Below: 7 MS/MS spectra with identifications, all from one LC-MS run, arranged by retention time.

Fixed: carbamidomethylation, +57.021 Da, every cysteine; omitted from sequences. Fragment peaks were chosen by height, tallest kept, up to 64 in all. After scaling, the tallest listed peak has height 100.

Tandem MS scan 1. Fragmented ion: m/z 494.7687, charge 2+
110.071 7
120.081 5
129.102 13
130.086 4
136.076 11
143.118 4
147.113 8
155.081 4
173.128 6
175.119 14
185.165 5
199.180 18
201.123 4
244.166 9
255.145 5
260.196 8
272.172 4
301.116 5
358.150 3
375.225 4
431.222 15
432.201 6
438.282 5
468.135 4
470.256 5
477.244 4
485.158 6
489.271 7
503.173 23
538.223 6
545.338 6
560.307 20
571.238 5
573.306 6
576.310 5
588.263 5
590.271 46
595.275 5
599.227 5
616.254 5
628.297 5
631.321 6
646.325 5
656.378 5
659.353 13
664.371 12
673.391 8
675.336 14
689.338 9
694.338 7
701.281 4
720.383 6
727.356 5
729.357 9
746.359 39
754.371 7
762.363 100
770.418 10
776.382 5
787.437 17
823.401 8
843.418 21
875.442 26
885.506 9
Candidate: LLSDANDIK 99%
Precursor mass error: -0.8 ppm
Matched intensity: 33%
Bonds covered: 8 of 8
Source protein: Coiled-coil domain-containing protein 47 (PPAR00522_LOCUS17295, A0A7S0VAS8)
Position in protein: 224-232
Stretches of unproven order: none
Ions assigned: 147.113 y1 | 260.196 y2 | 375.225 y3 | 489.271 y4 | 560.307 y5 | 675.336 y6 | 762.363 y7 | 875.442 y8 | 129.102 y1-H2O | 130.086 y1-NH3 | 199.180 a2 | 301.116 int(DAN)

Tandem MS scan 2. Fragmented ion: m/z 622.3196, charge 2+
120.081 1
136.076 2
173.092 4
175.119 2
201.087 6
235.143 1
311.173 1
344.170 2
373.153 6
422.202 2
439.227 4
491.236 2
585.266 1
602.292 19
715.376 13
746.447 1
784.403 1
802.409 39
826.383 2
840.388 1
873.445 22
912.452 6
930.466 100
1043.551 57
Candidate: AELGASIYYTR 99%
Precursor mass error: +0.2 ppm
Matched intensity: 94%
Bonds covered: 8 of 10
Source protein: Cytochrome b-c1 complex subunit 7 (PPAR00522_LOCUS2184, A0A6U0U149)
Position in protein: 108-118
Stretches of unproven order: A1-E2, Y9-T10
Ions assigned: 175.119 y1 | 439.227 y3 | 602.292 y4 | 715.376 y5 | 802.409 y6 | 873.445 y7 | 930.466 y8 | 1043.551 y9 | 201.087 b2 | 422.202 y3-NH3 | 585.266 y4-NH3 | 784.403 y6-H2O | 912.452 y8-H2O | 173.092 a2 | 136.076 immonium Y

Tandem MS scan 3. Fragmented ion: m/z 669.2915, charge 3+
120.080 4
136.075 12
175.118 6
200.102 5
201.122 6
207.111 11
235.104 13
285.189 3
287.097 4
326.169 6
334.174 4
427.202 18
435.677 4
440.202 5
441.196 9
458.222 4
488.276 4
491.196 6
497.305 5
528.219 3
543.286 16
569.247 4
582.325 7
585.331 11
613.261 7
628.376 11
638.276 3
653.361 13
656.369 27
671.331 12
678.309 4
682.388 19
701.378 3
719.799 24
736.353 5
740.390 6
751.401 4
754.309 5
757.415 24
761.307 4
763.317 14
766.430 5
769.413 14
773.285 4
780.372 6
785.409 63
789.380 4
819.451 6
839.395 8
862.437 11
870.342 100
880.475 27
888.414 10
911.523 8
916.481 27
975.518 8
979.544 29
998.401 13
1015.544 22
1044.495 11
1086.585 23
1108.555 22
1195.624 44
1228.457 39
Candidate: YAVFSPLDDQPCADHDR 99%
Precursor mass error: -5.4 ppm
Matched intensity: 35%
Bonds covered: 11 of 16
Source protein: leucine--tRNA ligase (PPAR00522_LOCUS6220, A0A7S0UUZ6)
Position in protein: 245-261
Stretches of unproven order: Y1-A2, P6-L7, A13-D14, H15-D16
Ions assigned: 175.118 y1 | 427.202 y3 | 613.261 y5 | 773.285 y6 | 870.342 y7 | 435.677 y7++ | 998.401 y8 | 1228.457 y10 | 719.799 y12++ | 763.317 y13++ | 235.104 b2 | 334.174 b3 | 491.196 y8-NH3++ | 754.309 y13-H2O++ | 207.111 a2 | 326.169 int(PLD) | 441.196 int(PLDD) | 120.080 immonium F | 136.075 immonium Y

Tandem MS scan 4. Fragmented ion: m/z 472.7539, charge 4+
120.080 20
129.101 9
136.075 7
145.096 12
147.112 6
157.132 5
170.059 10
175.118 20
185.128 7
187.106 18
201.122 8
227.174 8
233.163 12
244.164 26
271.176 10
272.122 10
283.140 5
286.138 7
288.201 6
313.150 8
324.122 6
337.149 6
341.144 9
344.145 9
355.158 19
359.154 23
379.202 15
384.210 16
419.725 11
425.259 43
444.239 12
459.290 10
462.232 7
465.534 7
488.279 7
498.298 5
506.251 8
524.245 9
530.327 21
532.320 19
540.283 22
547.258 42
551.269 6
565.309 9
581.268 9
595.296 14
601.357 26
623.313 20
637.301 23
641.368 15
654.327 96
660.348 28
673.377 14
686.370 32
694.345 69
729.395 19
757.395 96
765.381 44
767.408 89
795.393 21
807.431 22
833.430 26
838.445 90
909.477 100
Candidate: TALSHADVALAALNDHLR 99%
Precursor mass error: -5.2 ppm
Matched intensity: 40%
Bonds covered: 9 of 17
Source protein: Uncharacterized protein (PPAR00522_LOCUS10385, A0A7S0UXA4)
Position in protein: 164-181
Stretches of unproven order: T1-V8, A9-L10
Ions assigned: 175.118 y1 | 288.201 y2 | 425.259 y3 | 540.283 y4 | 654.327 y5 | 767.408 y6 | 384.210 y6++ | 838.445 y7 | 419.725 y7++ | 909.477 y8 | 795.393 b8 | 271.176 y2-NH3 | 637.301 y5-NH3 | 145.096 a2 | 286.138 int(ADV)

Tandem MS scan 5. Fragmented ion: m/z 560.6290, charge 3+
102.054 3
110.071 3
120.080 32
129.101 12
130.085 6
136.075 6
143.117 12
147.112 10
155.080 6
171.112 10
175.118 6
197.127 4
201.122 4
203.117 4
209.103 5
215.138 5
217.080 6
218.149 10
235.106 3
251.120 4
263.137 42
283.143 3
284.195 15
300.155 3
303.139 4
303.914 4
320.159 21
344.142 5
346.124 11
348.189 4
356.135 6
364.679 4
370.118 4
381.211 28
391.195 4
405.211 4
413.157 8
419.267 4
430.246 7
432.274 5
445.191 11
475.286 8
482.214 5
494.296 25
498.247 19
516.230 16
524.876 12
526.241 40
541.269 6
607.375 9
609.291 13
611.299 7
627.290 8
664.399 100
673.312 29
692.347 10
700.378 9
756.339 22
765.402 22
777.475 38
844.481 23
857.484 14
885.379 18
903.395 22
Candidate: AHM[Oxidation]GIFTELGILYAK 99%
Precursor mass error: -6.0 ppm
Matched intensity: 61%
Bonds covered: 12 of 14
Source protein: Clathrin heavy chain (PPAR00522_LOCUS12783, A0A7S0V4E8)
Position in protein: 1318-1332
Stretches of unproven order: A1-H2, T7-E8
Ions assigned: 147.112 y1 | 218.149 y2 | 381.211 y3 | 494.296 y4 | 607.375 y5 | 664.399 y6 | 777.475 y7 | 209.103 b2 | 356.135 b3 | 413.157 b4 | 526.241 b5 | 673.312 b6 | 903.395 b8 | 129.101 y1-H2O | 130.085 y1-NH3 | 201.122 y2-NH3 | 756.339 b7-H2O | 885.379 b8-H2O | 498.247 a5 | 143.117 int(GI-CO) | 171.112 int(GI) | 235.106 int(YA) | 284.195 int(LGI) | 300.155 int(ELG) | 348.189 int(LYA) | 102.054 immonium E | 110.071 immonium H | 120.080 immonium F | 136.075 immonium Y

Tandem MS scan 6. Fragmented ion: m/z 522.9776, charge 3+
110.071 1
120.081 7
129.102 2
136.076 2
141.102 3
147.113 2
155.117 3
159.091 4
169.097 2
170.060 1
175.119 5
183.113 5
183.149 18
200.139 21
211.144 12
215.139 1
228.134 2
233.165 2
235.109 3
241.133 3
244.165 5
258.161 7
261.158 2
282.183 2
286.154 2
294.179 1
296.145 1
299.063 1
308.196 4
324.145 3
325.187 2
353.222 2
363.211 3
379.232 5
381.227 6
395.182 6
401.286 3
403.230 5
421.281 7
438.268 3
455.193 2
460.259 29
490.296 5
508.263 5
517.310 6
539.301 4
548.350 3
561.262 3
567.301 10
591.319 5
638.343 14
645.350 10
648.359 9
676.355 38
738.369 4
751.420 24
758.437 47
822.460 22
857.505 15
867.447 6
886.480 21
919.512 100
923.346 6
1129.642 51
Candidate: NLPLPLPAIAWHPK 99%
Precursor mass error: +1.8 ppm
Matched intensity: 67%
Bonds covered: 11 of 13
Source protein: Large ribosomal subunit protein uL15/eL18 domain-containing protein (PPAR00522_LOCUS15275, A0A7S0VE23)
Position in protein: 233-246
Stretches of unproven order: N1-L2, P5-L6
Ions assigned: 147.113 y1 | 244.165 y2 | 381.227 y3 | 567.301 y4 | 638.343 y5 | 751.420 y6 | 822.460 y7 | 919.512 y8 | 460.259 y8++ | 1129.642 y10 | 228.134 b2 | 325.187 b3 | 438.268 b4 | 129.102 y1-H2O | 363.211 y3-H2O | 200.139 a2 | 141.102 int(PA-CO) | 169.097 int(PA) | 183.149 int(LP-CO) | 211.144 int(LP) | 282.183 int(LPA) | 308.196 int(PLP) | 324.145 int(WH) | 379.232 int(PLPA) | 395.182 int(AWH) | 421.281 int(LPLP) | 508.263 int(IAWH) | 676.355 int(PAIAWH) | 110.071 immonium H | 159.091 immonium W

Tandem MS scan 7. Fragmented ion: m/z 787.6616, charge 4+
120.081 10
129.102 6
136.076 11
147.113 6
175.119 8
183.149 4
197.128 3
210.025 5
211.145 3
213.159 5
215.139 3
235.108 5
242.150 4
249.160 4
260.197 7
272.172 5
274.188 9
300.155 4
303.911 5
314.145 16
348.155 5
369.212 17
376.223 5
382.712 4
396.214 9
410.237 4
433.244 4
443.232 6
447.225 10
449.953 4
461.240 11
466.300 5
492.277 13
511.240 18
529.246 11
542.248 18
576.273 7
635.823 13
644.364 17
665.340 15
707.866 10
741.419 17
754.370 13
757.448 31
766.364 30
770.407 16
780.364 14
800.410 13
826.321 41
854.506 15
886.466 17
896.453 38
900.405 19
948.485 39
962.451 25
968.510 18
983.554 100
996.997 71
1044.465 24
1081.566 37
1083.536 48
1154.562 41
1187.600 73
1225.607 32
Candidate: VIYQVSREPDPEPLPTDLDPEIENLIR 90%
Precursor mass error: +1.2 ppm
Matched intensity: 26%
Bonds covered: 7 of 26
Source protein: GMP phosphodiesterase delta subunit domain-containing protein (PPAR00522_LOCUS244, A0A7S0UIK8)
Position in protein: 50-76
Stretches of unproven order: V1-I2, Q4-D10, P11-D19, P20-E21, E23-I26
Ions assigned: 175.119 y1 | 644.364 y5 | 757.448 y6 | 983.554 y8 | 492.277 y8++ | 213.159 b2 | 376.223 b3 | 1187.600 b10 | 542.248 int(PTDLD) | 136.076 immonium Y

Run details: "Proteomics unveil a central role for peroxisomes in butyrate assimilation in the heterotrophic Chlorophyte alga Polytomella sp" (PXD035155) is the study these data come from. Sample species: Polytomella sp. SAG 198.80. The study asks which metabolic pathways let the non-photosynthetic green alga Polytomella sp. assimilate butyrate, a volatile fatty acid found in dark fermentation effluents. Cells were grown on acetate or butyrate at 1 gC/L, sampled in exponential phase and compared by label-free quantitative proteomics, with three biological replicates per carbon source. Conditions of this sample: strain: SAG 198.80; material: cells; medium: HAP medium with acetate (1 gC/L); time: exponential growth phase. Proteins were digested with trypsin. Instrument for these spectra: Q Exactive HF.